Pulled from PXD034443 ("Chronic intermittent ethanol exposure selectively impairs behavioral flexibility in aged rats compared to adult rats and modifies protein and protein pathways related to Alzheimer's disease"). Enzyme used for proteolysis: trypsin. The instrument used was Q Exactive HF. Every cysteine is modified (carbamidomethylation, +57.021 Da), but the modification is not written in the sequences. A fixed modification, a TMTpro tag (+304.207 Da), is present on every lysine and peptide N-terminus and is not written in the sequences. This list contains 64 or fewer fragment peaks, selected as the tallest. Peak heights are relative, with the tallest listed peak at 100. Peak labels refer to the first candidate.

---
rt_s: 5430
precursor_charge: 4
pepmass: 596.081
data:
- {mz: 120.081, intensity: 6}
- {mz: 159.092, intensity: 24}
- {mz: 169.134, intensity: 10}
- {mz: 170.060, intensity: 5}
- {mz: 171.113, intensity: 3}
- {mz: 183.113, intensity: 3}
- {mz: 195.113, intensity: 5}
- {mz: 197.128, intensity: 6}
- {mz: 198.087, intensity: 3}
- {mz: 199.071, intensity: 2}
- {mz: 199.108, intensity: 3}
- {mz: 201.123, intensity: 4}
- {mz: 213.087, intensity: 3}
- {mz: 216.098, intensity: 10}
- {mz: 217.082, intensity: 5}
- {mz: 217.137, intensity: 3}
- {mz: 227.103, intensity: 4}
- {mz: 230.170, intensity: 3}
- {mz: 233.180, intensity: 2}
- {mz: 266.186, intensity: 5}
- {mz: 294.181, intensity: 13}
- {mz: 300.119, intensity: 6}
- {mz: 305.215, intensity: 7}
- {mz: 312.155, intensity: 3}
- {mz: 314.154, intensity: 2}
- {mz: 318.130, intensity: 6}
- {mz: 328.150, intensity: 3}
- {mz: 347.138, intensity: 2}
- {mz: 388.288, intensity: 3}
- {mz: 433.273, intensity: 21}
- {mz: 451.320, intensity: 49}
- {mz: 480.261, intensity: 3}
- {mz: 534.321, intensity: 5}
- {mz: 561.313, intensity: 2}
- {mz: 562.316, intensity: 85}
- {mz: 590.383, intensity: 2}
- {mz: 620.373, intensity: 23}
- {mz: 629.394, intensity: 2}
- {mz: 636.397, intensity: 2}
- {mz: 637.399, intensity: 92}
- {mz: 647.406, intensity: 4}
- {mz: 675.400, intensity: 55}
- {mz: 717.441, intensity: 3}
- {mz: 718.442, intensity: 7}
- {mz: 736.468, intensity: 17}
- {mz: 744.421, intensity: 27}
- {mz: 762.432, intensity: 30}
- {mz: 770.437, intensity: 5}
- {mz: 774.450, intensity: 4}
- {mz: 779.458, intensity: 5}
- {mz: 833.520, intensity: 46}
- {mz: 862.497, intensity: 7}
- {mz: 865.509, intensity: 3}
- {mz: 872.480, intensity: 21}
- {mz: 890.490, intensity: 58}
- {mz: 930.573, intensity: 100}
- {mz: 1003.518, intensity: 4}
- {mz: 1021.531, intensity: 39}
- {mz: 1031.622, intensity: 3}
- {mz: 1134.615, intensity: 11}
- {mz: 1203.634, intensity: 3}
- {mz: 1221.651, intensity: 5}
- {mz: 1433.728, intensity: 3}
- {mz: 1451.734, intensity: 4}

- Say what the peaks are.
  451.320 -> y(1) +K, 637.399 -> y(2) +W, 736.468 -> y(3) +V, 833.520 -> y(4) +P, 930.573 -> y(5) +P, 1031.622 -> y(6) +T, 433.273 -> b(1) +Q, 562.316 -> b(2) +E, 675.400 -> b(3) +L, 762.432 -> b(4) +S, 890.490 -> b(5) +Q, 1021.531 -> b(6) +M, 1134.615 -> b(7) +L, 1221.651 -> b(8) +S, 1451.734 -> b(10) +ET, 620.373 -> y(2)-NH3, 744.421 -> b(4)-H2O, 872.480 -> b(5)-H2O, 1003.518 -> b(6)-H2O, 1203.634 -> b(8)-H2O, 1433.728 -> b(10)-H2O, 534.321 -> a(2), 647.406 -> a(3), 862.497 -> a(5), 169.134 -> int. PV-CO, 171.113 -> int. TP-CO, 183.113 -> int. LS-H2O, 195.113 -> int. PP, 197.128 -> int. PV, 198.087 -> int. SQ-H2O, 199.071 -> int. SE-H2O, 199.108 -> int. TP, 201.123 -> int. LS, 216.098 -> int. SQ, 217.082 -> int. SE, 294.181 -> int. PPV, 300.119 -> int. SET-H2O, 318.130 -> int. SET, 328.150 -> int. ETP, 347.138 -> int. SQM, 480.261 -> int. PPVW, 159.092 -> immonium W, 305.215 -> whole tag

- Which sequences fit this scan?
  QELSQMLSETPPVWK - 99%

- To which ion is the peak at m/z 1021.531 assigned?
  The annotation at m/z 1021.531 is b(6), which stands for the first 6 residues (QELSQM), charge 1+.

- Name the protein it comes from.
  Calcium uptake protein 3, mitochondrial (Micu3, A0A8I6A2H6), residues 182 to 196.